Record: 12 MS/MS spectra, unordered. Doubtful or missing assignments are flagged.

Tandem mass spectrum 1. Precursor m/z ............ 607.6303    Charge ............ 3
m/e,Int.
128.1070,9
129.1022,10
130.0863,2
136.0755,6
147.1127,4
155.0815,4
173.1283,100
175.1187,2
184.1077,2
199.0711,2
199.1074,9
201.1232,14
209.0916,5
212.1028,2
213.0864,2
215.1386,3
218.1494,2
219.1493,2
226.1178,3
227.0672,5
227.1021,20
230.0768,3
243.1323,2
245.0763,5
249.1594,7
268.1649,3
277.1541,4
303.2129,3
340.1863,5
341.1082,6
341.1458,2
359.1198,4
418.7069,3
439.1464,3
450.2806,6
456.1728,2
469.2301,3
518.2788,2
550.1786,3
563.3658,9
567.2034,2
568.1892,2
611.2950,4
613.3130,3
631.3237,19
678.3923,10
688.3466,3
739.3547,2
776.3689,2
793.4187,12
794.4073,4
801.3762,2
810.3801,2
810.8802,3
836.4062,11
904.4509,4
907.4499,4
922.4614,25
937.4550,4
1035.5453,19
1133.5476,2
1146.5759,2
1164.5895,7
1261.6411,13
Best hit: SIEDNPEIEDDIFRK via the M+1 peak
Assignment confidence: 99%
Modifications: none
Bonds covered: 12 of 14
Stretches of unproven order: S1-I2, E3-D4
Peak identities: y1-H2O+ (129.1022), y1-NH3+ (130.0863), y1+ (147.1127), a2+ (173.1283), int. NP-CO (184.1077), int. PE-CO (199.1074), b2+ (201.1232), int. PE-H2O (209.0916), int. NP (212.1028), int. IE-CO (215.1386), int. ED-H2O (227.0672), int. PE (227.1021), int. DN (230.0768), int. IE (243.1323), int. ED (245.0763), y2+ (303.2129), int. PEI (340.1863), int. EDN-H2O (341.1082), int. NPE (341.1458), int. EDN (359.1198), y3+ (450.2806), int. EDNP (456.1728), int. PEIE (469.2301), y8++ (518.2788), y4+ (563.3658), y10++ (631.3237), y5+ (678.3923), y11++ (688.3466), y6+ (793.4187), y13-H2O++ (801.3762), y13++ (810.3801), y13++ iso1 (810.8802), y7-H2O+ (904.4509), y7+ (922.4614), y8+ (1035.5453), y9-H2O+ (1146.5759), y9+ (1164.5895), y10+ (1261.6411)

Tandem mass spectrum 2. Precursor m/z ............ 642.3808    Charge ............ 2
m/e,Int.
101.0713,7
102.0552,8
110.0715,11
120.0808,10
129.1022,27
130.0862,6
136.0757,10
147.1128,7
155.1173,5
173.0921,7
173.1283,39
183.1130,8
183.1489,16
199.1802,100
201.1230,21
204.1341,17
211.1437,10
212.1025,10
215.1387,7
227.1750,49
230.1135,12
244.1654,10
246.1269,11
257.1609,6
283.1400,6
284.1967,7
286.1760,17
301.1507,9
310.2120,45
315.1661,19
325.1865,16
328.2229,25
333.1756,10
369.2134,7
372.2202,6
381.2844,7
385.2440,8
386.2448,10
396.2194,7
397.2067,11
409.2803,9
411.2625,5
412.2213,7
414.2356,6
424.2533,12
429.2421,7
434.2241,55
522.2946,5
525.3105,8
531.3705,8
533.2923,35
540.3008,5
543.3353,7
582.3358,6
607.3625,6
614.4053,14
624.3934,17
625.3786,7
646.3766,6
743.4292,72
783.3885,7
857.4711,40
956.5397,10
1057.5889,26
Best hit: LITVNPIVTE[+57.0215]K
Assignment confidence: 75%
Peak identities: y1-H2O+ (129.1022), y1-NH3+ (130.0862), y1+ (147.1128), int. TV-CO (173.1283), int. TV-H2O (183.1130), int. PI-CO (183.1489), a2+ (199.1802), int. TV (201.1230), int. PI (211.1437), int. NP (212.1025), int. IT (215.1387), b2+ (227.1750), b3-H2O+ (310.2120), y2-H2O+ (315.1661), int. NPI (325.1865), b3+ (328.2229), y2+ (333.1756), y6++ (372.2202), b4-H2O+ (409.2803), int. PIVT (411.2625), int. TVNP (412.2213), int. VNPI (424.2533), y7++ (429.2421), y3+ (434.2241), y4+ (533.2923), y5+ (646.3766), y6+ (743.4292), y7+ (857.4711), y8+ (956.5397), y9+ (1057.5889)

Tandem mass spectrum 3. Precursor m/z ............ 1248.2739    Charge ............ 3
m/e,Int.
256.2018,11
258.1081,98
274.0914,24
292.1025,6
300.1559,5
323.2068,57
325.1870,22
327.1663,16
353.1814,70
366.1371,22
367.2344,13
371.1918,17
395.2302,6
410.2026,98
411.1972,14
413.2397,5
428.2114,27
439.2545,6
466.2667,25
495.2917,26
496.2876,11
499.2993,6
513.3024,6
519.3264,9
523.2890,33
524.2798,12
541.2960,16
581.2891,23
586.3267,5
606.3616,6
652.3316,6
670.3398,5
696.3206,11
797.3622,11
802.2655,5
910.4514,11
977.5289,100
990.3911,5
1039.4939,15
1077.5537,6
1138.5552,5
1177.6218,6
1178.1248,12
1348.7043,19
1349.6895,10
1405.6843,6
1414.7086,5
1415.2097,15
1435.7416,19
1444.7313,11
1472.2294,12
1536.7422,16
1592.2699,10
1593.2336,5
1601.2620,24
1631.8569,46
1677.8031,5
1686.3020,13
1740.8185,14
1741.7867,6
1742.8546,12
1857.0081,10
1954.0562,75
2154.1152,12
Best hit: EQLGIEEDESEETVAEPPKPVSPLVELTDDTFAK via the M+1 peak
Assignment confidence: 99%
Modifications: none
Bonds covered: 21 of 33
Stretches of unproven order: E1-Q2, E9-E12, T13-V14, A15-E16, P18-K19, P20-V21, P23-L24, T31-K34
Peak identities: b2+ (258.1081), int. GIE (300.1559), int. PPK (323.2068), b3-H2O+ (353.1814), b3+ (371.1918), b4-H2O+ (410.2026), int. LGIE (413.2397), b4+ (428.2114), int. PLVE (439.2545), y4+ (466.2667), a5+ (513.3024), int. PPKPV (519.3264), b5-H2O+ (523.2890), b5-NH3+ (524.2798), b5+ (541.2960), y5+ (581.2891), int. PPKPVS (606.3616), b6-H2O+ (652.3316), b6+ (670.3398), y6+ (696.3206), y7+ (797.3622), y8+ (910.4514), y18++ (977.5289), y9+ (1039.4939), y20++ (1077.5537), y10+ (1138.5552), y22++ (1177.6218), y22++ iso1 (1178.1248), y12+ (1348.7043), y26-H2O++ (1405.6843), y26++ (1414.7086), y26++ iso1 (1415.2097), y13+ (1435.7416), y27++ (1472.2294), y28++ (1536.7422), y29-H2O++ (1592.2699), y29++ (1601.2620), y15+ (1631.8569), y31-NH3++ (1677.8031), y31++ (1686.3020), y32++ (1742.8546), y17+ (1857.0081), y18+ (1954.0562), y20+ (2154.1152)

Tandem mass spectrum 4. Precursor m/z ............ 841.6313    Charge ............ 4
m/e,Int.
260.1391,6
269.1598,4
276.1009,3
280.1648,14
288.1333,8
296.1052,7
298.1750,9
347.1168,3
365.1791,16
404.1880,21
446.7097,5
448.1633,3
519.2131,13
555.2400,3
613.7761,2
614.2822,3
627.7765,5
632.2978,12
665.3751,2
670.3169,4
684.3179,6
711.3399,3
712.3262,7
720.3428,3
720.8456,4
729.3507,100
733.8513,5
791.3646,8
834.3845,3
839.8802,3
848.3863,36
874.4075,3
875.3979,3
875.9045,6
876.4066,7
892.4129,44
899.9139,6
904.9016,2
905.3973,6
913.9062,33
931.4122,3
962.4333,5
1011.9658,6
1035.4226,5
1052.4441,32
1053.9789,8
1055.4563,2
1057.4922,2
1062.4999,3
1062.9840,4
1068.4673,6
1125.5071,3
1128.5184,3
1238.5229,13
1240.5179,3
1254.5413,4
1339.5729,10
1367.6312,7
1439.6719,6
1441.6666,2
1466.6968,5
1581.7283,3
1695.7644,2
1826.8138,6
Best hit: GMSLNYQHHWIVDNMPVTWC[+57.0215]YPLDNDR via the M+2 peak
Assignment confidence: 99%
Modifications: carbamidomethylation on C20
Bonds covered: 18 of 26
Stretches of unproven order: G1-S3, L4-H8, N25-R27
Peak identities: int. TW-CO (260.1391), b3+ (276.1009), int. PVT-H2O (280.1648), int. TW (288.1333), int. PVT (298.1750), int. WC[+57.0215] (347.1168), y6++ (365.1791), y3+ (404.1880), y7++ (446.7097), int. TWC[+57.0215] (448.1633), y4+ (519.2131), int. PLDND (555.2400), y5-H2O+ (614.2822), b10++ (627.7765), y5+ (632.2978), b11++ (684.3179), y6-H2O+ (711.3399), y6-NH3+ (712.3262), y6+ (729.3507), b12++ (733.8513), b13++ (791.3646), b14-NH3++ (839.8802), b14++ (848.3863), y7-H2O+ (874.4075), y7+ (892.4129), b15-H2O++ (904.9016), b15-NH3++ (905.3973), b15++ (913.9062), b8+ (931.4122), b16++ (962.4333), b17++ (1011.9658), y8-NH3+ (1035.4226), y8+ (1052.4441), b18-NH3++ (1053.9789), b18++ (1062.4999), b9+ (1068.4673), y9+ (1238.5229), b10+ (1254.5413), y10+ (1339.5729), b11+ (1367.6312), b12+ (1466.6968), b13+ (1581.7283), b14+ (1695.7644), b15+ (1826.8138)

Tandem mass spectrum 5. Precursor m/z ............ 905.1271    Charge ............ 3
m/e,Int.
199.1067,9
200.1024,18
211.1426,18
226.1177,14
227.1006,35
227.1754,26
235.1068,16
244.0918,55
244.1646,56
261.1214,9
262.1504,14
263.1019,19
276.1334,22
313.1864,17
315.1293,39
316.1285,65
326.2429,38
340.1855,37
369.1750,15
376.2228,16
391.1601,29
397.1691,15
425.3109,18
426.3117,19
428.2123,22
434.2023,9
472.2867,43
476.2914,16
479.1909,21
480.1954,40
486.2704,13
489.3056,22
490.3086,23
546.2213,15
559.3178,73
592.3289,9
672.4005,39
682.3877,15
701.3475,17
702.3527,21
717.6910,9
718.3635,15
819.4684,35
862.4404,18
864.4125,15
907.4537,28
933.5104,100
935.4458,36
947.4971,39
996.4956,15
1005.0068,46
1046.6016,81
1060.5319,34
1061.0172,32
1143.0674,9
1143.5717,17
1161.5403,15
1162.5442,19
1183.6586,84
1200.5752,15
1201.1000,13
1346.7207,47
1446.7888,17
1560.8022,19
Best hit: IAQDFQN[+0.9840]GLYDVYHLNFISPISR via the M+2 peak
Assignment confidence: 85%
Alternative assignments: IAQDFQNGLYDVYHLNFISPISR via the M+3 peak (5%)
Deamidation and a 13C precursor both add about 1 Da.
Modifications: deamidation on N7
Bonds covered: 15 of 22
Stretches of unproven order: I1-Q3, F5-Q6, G8-L9, D11-V12, P20-I21, S22-R23
Peak identities (top candidate): int. AQ (200.1024), int. PI (211.1426), int. DF-CO (235.1068), int. QD (244.0918), y2+ (262.1504), int. DF (263.1019), int. FQ (276.1334), b3+ (313.1864), int. AQD (315.1293), int. QDF (391.1601), b4+ (428.2123), y4+ (472.2867), y5+ (559.3178), y10++ (592.3289), y6+ (672.4005), y7+ (819.4684), y14++ (862.4404), y8+ (933.5104), y16++ (947.4971), y17-NH3++ (996.4956), y17++ (1005.0068), y9+ (1046.6016), y18-NH3++ (1060.5319), y10+ (1183.6586), y11+ (1346.7207), y13+ (1560.8022)

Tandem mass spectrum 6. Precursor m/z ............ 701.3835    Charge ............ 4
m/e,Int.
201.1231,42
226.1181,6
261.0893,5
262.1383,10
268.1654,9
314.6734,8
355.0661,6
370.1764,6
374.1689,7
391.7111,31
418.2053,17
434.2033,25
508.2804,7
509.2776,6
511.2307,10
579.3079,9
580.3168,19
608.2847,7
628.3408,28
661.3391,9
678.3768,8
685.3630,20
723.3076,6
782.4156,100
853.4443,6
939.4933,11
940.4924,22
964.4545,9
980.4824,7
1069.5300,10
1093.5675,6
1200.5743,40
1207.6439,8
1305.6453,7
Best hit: FGEHLEHLLLDKFVVGLAPGPIQDR via the M+2 peak
Assignment confidence: 60%
Peak identities: int. APG (226.1181), int. GPI (268.1654), y5++ (314.6734), y7++ (391.7111), y3+ (418.2053), y5+ (628.3408), y6+ (685.3630), y7+ (782.4156), y8+ (853.4443)

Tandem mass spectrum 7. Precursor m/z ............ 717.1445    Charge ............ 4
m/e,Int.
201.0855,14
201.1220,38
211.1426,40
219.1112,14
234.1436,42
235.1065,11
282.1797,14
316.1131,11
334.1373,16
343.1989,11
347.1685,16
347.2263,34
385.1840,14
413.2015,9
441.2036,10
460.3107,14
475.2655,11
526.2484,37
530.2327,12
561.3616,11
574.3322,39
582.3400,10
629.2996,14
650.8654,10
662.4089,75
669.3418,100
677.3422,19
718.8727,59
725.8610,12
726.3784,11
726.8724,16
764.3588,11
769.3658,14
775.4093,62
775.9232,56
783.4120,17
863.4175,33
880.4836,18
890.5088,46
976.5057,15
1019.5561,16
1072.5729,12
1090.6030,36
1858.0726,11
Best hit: FAQKVPTAH[+15.9949]LEDVLPLAEDITTILSK
Assignment confidence: 45%
Alternative assignments: FAQKVP[+15.9949]TAHLEDVLPLAEDITTILSK (25%)
The peaks do not settle the modification site.
Peak identities (top candidate): b2+ (219.1112), y2+ (234.1436), int. PLA (282.1797), int. AED (316.1131), b3+ (347.1685), y3+ (347.2263), y4+ (460.3107), b4+ (475.2655), int. PLAED (526.2484), y5+ (561.3616), b5+ (574.3322), y12++ (650.8654), y6+ (662.4089), b12++ (677.3422), b13++ (726.8724), b14++ (783.4120), y8+ (890.5088), y9+ (1019.5561), y10-H2O+ (1072.5729), y10+ (1090.6030)

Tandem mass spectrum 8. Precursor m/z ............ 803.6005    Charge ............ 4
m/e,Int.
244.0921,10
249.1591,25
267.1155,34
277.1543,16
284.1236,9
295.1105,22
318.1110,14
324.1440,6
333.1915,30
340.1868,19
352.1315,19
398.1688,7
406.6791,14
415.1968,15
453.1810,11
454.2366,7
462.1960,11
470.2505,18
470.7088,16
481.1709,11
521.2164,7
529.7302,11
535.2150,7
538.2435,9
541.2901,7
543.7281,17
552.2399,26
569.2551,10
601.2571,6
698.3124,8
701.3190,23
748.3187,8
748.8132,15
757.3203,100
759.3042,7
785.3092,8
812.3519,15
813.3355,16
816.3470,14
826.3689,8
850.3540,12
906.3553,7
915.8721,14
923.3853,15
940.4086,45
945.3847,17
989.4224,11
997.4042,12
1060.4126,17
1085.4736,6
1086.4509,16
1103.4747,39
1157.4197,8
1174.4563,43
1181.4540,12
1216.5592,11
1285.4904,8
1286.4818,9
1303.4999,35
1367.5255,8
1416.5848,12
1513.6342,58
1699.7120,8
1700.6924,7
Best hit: NPKNENDQYIYMGEPLENDEDC[+57.0215]AHWK via the M+2 peak
Assignment confidence: 90%
Modifications: carbamidomethylation on C22
Bonds covered: 18 of 25
Stretches of unproven order: N1-N4, E5-D7, G13-E14, W25-K26
Peak identities: int. NE (244.0921), int. YI-CO (249.1591), int. YM-CO (267.1155), int. YI (277.1543), int. GEP (284.1236), int. YM (295.1105), int. MGE (318.1110), int. HW (324.1440), y2+ (333.1915), int. EPL (340.1868), int. YMG (352.1315), b7-NH3++ (398.1688), b7++ (406.6791), b4+ (454.2366), b8-NH3++ (462.1960), y3+ (470.2505), b8++ (470.7088), int. YMGE (481.1709), y4+ (541.2901), b9-NH3++ (543.7281), b9++ (552.2399), int. PLEND (569.2551), int. PKNEND (698.3124), y5+ (701.3190), y12-H2O++ (748.3187), y12-NH3++ (748.8132), y12++ (757.3203), b7+ (812.3519), y13-NH3++ (813.3355), y6+ (816.3470), y14++ (850.3540), y15++ (915.8721), b8-NH3+ (923.3853), b8+ (940.4086), y7+ (945.3847), y16++ (997.4042), y8+ (1060.4126), b9-NH3+ (1086.4509), b9+ (1103.4747), y9-NH3+ (1157.4197), y9+ (1174.4563), b10+ (1216.5592), y10-H2O+ (1285.4904), y10-NH3+ (1286.4818), y10+ (1303.4999), y11+ (1416.5848), y12+ (1513.6342), y14+ (1699.7120)

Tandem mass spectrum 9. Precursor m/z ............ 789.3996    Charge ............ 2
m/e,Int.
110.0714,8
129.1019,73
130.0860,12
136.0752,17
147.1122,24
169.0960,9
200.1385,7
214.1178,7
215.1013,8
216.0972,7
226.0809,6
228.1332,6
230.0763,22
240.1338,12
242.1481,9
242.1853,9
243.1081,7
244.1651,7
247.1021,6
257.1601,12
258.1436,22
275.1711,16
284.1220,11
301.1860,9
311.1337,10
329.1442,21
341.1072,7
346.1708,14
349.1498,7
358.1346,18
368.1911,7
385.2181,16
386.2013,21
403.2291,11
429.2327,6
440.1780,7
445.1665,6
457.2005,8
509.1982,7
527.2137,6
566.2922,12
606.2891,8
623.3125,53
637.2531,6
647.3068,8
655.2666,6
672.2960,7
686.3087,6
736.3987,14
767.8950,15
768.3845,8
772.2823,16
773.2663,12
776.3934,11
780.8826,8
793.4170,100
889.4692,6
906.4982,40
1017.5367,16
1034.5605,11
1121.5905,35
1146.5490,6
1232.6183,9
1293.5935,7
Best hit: VN[+0.9840]NQSQIGLGYQQK
Assignment confidence: 85%
Alternative assignments: VNN[+0.9840]QSQIGLGYQQK (15%)
The peaks do not settle the modification site.
Modifications: deamidation on N2
Precursor error: +0.1 ppm
Bonds covered: 12 of 13
Stretches of unproven order: V1-N2
Peak identities (top candidate): y1-H2O+ (129.1019), y1-NH3+ (130.0860), immonium Y (136.0752), y1+ (147.1122), b2+ (215.1013), int. QS (216.0972), int. GLG (228.1332), int. N[+0.9840]N (230.0763), int. QI (242.1481), int. NQ (243.1081), y2-H2O+ (257.1601), y2-NH3+ (258.1436), y2+ (275.1711), b3-H2O+ (311.1337), b3+ (329.1442), int. GYQ (349.1498), int. N[+0.9840]NQ (358.1346), y3-H2O+ (385.2181), y3-NH3+ (386.2013), y3+ (403.2291), b4-NH3+ (440.1780), int. N[+0.9840]NQS (445.1665), b4+ (457.2005), b5-NH3+ (527.2137), y4+ (566.2922), y5-NH3+ (606.2891), y5+ (623.3125), b6-NH3+ (655.2666), b6+ (672.2960), y6+ (736.3987), y7-NH3+ (776.3934), parent-NH3++ (780.8826), y7+ (793.4170), y8-NH3+ (889.4692), y8+ (906.4982), y9-NH3+ (1017.5367), y9+ (1034.5605), y10+ (1121.5905), y11-NH3+ (1232.6183)

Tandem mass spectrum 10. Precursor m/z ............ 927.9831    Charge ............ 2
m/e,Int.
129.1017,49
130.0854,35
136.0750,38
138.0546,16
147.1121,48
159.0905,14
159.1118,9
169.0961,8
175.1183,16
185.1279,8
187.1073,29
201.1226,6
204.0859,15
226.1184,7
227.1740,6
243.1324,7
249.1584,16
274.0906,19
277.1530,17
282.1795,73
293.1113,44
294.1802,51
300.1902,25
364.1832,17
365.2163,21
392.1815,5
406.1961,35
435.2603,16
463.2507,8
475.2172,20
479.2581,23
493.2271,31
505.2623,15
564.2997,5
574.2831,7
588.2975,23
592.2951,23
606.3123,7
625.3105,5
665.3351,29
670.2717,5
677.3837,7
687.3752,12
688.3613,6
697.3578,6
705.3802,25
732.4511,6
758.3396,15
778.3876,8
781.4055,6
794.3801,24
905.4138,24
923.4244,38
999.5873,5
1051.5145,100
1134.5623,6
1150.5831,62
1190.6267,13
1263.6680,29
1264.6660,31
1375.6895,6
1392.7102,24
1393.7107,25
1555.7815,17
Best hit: VSLYELVKEEWNAFK
Assignment confidence: 99%
Modifications: none
Precursor error: -2.5 ppm
Bonds covered: 13 of 14
Stretches of unproven order: V1-S2
Peak identities: y1-H2O+ (129.1017), y1-NH3+ (130.0854), immonium Y (136.0750), y1+ (147.1121), immonium W (159.0905), a2+ (159.1118), b2-H2O+ (169.0961), b2+ (187.1073), int. SL (201.1226), int. EL (243.1324), y2-NH3+ (277.1530), b3-H2O+ (282.1795), int. YE (293.1113), y2+ (294.1802), b3+ (300.1902), int. SLY (364.1832), y3+ (365.2163), int. LYE (406.1961), a4+ (435.2603), b4+ (463.2507), y4+ (479.2581), int. SLYE (493.2271), int. YELV (505.2623), a5+ (564.2997), b5-H2O+ (574.2831), b5+ (592.2951), y5+ (665.3351), a6+ (677.3837), b6-H2O+ (687.3752), b6+ (705.3802), y12++ (778.3876), y6+ (794.3801), y7-H2O+ (905.4138), y7+ (923.4244), y8+ (1051.5145), y9+ (1150.5831), b10+ (1190.6267), y10+ (1263.6680), y10+ iso1 (1264.6660), y11-NH3+ (1375.6895), y11+ (1392.7102), y11+ iso1 (1393.7107), y12+ (1555.7815)

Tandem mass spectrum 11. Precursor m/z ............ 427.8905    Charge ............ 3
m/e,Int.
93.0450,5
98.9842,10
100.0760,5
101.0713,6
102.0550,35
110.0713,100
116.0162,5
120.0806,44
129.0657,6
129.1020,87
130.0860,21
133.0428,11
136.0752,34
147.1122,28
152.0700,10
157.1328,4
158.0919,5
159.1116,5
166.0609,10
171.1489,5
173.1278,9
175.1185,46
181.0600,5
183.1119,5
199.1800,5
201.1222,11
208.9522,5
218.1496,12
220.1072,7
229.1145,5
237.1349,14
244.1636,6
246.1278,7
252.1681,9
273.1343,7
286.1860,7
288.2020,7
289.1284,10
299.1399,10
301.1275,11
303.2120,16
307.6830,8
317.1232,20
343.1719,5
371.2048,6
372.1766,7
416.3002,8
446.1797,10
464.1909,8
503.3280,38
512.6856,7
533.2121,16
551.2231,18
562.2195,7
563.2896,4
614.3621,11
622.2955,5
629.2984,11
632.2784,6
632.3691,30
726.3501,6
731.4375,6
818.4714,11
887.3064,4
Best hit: H[+15.9949]YFSVESIKR
Assignment confidence: 70%
Peak identities: immonium E (102.0550), immonium H (110.0713), immonium F (120.0806), immonium Y (136.0752), y1-NH3+ (158.0919), int. SI-CO (173.1278), y1+ (175.1185), int. SI-H2O (183.1119), int. SI (201.1222), y4++ (252.1681), y2-NH3+ (286.1860), a2+ (289.1284), y2+ (303.2120), y5-H2O++ (307.6830), b2+ (317.1232), y3+ (416.3002), b3-H2O+ (446.1797), b3+ (464.1909), y4+ (503.3280), b4-H2O+ (533.2121), b4+ (551.2231), y5-H2O+ (614.3621), b5-H2O+ (632.2784), y5+ (632.3691), y6+ (731.4375), y7+ (818.4714)

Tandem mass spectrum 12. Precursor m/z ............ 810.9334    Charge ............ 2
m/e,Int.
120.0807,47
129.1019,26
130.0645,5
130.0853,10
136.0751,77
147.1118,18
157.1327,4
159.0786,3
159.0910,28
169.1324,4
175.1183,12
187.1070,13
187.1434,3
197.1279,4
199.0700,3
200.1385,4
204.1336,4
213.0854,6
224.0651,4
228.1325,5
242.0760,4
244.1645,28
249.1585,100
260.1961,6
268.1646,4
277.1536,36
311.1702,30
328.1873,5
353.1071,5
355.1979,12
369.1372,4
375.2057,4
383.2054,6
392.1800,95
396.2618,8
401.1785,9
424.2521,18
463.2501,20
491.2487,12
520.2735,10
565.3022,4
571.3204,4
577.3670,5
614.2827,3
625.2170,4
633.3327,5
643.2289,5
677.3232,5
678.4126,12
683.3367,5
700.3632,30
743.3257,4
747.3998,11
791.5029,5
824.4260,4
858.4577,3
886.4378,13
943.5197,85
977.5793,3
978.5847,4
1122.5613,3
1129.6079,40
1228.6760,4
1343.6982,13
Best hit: YIDVWPVNIFEPK via the M+1 peak
Assignment confidence: 90%
Modifications: none
Bonds covered: 8 of 12
Stretches of unproven order: Y1-I2, P6-V7, N8-I9, F10-E11
Peak identities: immonium F (120.0807), y1-H2O+ (129.1019), y1-NH3+ (130.0853), immonium Y (136.0751), y1+ (147.1118), immonium W (159.0910), int. PV-CO (169.1324), int. PV (197.1279), int. NI-CO (200.1385), int. NI (228.1325), y2+ (244.1645), a2+ (249.1585), b2+ (277.1536), int. PVN (311.1702), int. IDV (328.1873), y3-H2O+ (355.1979), int. VWP (383.2054), b3+ (392.1800), int. DVW (401.1785), int. PVNI (424.2521), a4+ (463.2501), b4+ (491.2487), y4+ (520.2735), y9++ (565.3022), int. PVNIF (571.3204), b5+ (677.3232), int. PVNIFE (700.3632), y6+ (747.3998), y8+ (943.5197), y9+ (1129.6079), y10+ (1228.6760), y11+ (1343.6982)

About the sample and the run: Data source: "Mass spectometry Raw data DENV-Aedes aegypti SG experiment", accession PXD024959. The study's record names Aedes aegypti and Dengue virus. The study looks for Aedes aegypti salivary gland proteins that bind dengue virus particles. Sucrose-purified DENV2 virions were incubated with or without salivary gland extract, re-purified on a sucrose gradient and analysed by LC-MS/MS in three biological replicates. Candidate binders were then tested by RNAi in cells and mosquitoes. DENV2 virions grown in C6/36 cells, sucrose-gradient purified, incubated 1 h at 30 °C with or without salivary gland extract, re-purified, heat inactivated, precipitated, trypsin digested; LC-MS/MS on Orbitrap; Mascot/Scaffold search. The digest was prepared with trypsin.